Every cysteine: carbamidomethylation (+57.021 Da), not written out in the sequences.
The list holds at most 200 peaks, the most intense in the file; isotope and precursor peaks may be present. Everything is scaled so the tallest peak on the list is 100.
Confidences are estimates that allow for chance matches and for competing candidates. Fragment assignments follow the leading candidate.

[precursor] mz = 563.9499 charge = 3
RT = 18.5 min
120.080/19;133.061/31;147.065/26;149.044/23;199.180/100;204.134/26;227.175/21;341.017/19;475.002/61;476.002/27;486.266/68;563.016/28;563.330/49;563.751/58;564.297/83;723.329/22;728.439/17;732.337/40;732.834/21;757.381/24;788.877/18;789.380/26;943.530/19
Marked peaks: 204.134 [y2] | 486.266 [y5] | 732.337 [y13^2] | 788.877 [y14^2] | 227.175 [b2] | 723.329 [y13-18^2] | 199.180 [a2] | 732.834 [y13^2 isotope] | 789.380 [y14^2 isotope]
Peptide candidates:
1. LLEDM[Oxidation]TKELDPNAGK | 90%
Modified residues: oxidation on M5; Calculated monoisotopic mass: 1688.8291 Da; Share of listed intensity explained: 41%; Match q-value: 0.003; Measured neutral mass: 1688.828 Da; Order not fixed by the main ion series: E3-D10, P11-A13, G14-K15

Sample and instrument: The sample: material: biological traces on historical clothing; extract: SDS-PAGE single band, trypsin digest. Peptides were produced with trypsin as the protease. Instrument of acquisition: Orbitrap Astral.